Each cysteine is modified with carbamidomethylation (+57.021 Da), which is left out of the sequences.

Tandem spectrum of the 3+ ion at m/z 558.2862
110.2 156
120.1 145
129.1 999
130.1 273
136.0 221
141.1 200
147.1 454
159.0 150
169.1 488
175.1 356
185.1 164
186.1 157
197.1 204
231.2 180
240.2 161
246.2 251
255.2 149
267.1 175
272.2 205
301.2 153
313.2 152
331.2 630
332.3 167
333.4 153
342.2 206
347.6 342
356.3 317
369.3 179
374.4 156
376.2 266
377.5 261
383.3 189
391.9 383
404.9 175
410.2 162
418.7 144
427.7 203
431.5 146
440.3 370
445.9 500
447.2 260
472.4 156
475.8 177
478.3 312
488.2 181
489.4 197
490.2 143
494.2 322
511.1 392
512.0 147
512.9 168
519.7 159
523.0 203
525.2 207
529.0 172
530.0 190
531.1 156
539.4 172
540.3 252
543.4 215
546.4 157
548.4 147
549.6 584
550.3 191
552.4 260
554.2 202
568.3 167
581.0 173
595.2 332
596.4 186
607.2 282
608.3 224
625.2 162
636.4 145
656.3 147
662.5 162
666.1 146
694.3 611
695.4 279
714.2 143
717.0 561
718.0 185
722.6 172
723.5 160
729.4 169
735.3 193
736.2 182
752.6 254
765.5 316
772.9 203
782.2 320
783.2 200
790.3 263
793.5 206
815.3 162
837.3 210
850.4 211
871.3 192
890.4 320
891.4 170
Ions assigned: 129.1 [y1-H2O], 136.0 [immonium Y], 147.1 [y1], 313.2 [y3-H2O], 331.2 [y3], 356.3 [b6^2], 391.9 [b7^2], 440.3 [b8^2], 445.9 [y8^2], 494.2 [y4], 539.4 [b10^2], 595.2 [y5], 694.3 [y6], 695.4 [y6 M+1], 782.2 [b7], 783.2 [b7 M+1], 793.5 [y7], 890.4 [y8], 891.4 [y8 M+1]
Plausible peptides:
1. KEMHGQAPVVTYPSK isolated at M+1 (possible)
2. KEMHGQ[Deamidated]APVVTYPSK (unlikely)
Either deamidation, or the instrument picked a heavier isotope.
Source protein: Cleavage and polyadenylation specificity factor subunit 6 (Cpsf6, Q9VSH4); Neutral mass: 1671.837 Da (M+1 peak)

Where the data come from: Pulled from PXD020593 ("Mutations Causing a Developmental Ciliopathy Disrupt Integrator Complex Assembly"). Species in the dataset: Drosophila melanogaster and Homo sapiens. Conditions of this sample: strain: S2. Proteins were cut into peptides with trypsin. Measurements were performed with Orbitrap Fusion as the instrument. Expect fragment mass errors of up to 0.5 m/z.